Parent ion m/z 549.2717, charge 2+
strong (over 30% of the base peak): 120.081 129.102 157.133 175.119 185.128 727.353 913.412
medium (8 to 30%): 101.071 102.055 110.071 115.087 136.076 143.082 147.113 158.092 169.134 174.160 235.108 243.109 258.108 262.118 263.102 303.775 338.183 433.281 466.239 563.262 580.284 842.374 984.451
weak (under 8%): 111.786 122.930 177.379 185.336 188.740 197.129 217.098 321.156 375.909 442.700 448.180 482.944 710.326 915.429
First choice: LAADFNQYR, probability 99%
Mods: none
Precursor mass error: -1.2 ppm
Cleavages seen: 8 of 8
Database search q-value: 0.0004
From protein: Paramyosin, long form (Prm, P35415)
Species: Drosophila melanogaster
Neutral mass: 1096.529 Da
Annotation:
- y(1), 175.12
- y(2), 338.18
- y(3), 466.24
- y(4), 580.28
- y(5), 727.35
- y(6), 842.37
- y(7), 913.41
- y(8), 984.45
- b(2), 185.13
- y(1)-NH3, 158.09
- y(2)-NH3, 321.16
- y(4)-NH3, 563.26
- y(5)-NH3, 710.33
- a(2), 157.13
- internal-AA-CO, 115.09
- internal-AA, 143.08
- internal-DF-CO, 235.11
- internal-NQ, 243.11
- internal-AAD, 258.11
- internal-FN, 262.12
- internal-DF, 263.10
- internal-ADFN, 448.18
- imm. Q, 101.07
- imm. F, 120.08
- imm. Y, 136.08

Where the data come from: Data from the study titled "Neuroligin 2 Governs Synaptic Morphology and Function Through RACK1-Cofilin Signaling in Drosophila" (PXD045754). The sample derives from Drosophila melanogaster. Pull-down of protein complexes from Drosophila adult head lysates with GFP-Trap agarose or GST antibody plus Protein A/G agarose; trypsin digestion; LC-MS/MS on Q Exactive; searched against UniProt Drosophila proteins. Recorded for this sample: extract: affinity pull-down. Enzyme: trypsin. Data were collected with HCD fragmentation on Q Exactive.